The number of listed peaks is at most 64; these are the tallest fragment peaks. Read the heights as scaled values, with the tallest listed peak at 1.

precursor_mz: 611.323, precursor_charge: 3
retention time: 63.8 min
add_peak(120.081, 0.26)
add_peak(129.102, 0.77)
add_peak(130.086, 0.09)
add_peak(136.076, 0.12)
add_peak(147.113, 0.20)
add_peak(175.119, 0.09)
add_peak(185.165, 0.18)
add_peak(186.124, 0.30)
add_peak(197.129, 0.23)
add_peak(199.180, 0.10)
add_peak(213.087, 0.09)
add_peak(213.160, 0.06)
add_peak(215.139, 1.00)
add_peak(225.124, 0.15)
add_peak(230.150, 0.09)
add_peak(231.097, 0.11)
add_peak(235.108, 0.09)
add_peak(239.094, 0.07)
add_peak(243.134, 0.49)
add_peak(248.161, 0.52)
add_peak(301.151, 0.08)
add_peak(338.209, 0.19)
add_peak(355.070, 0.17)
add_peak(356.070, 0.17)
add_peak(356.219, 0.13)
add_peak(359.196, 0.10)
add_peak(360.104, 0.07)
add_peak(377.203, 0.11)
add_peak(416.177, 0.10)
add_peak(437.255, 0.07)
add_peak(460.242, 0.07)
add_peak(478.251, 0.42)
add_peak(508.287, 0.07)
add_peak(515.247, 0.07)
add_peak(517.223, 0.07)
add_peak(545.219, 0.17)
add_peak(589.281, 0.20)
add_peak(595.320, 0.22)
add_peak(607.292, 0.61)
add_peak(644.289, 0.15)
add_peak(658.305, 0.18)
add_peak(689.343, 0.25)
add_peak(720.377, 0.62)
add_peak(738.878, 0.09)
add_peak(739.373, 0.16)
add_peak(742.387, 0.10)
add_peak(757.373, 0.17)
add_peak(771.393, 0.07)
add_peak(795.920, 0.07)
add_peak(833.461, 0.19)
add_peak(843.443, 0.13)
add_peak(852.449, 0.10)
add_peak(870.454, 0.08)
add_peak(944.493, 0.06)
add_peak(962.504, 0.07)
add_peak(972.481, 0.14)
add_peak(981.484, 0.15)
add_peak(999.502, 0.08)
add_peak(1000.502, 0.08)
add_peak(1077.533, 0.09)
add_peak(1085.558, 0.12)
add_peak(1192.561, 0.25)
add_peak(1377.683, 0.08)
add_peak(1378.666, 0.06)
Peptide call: ELLVGKDDELLETETK, almost certain
Chemical formula: C79H134N18O31
Taxon: Solanum lycopersicum
Order not fixed by the main ion series: E1-L2, G5-K6
Identified fragments:
ion	m/z
y1-H2O	129.10
y1-NH3	130.09
y1	147.11
int LV-CO	185.17
int GK	186.12
int ET-H2O	213.09
int LV	213.16
a2	215.14
b2-H2O	225.12
y2-H2O	230.15
int ET	231.10
b2	243.13
y2	248.16
int GKD	301.15
b3-H2O	338.21
b3	356.22
y3-H2O	359.20
int DDE	360.10
y3	377.20
int GKDD	416.18
y4-H2O	460.24
y4	478.25
y5-H2O	589.28
y5	607.29
y12++	689.34
y6	720.38
y13++	738.88
y7	833.46
b8-H2O	852.45
b8	870.45
y8-H2O	944.49
y8	962.50
b9-H2O	981.48
b9	999.50
b9 iso1	1000.50
y9	1077.53
y10	1192.56
y12	1377.68

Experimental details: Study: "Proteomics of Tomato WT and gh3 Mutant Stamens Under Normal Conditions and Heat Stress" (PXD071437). Taxon: Solanum lycopersicum. Sample details: strain: Micro-Tom; material: stamens from 10 mm floral buds. Digestion was done with trypsin. Instrument of acquisition: Q Exactive.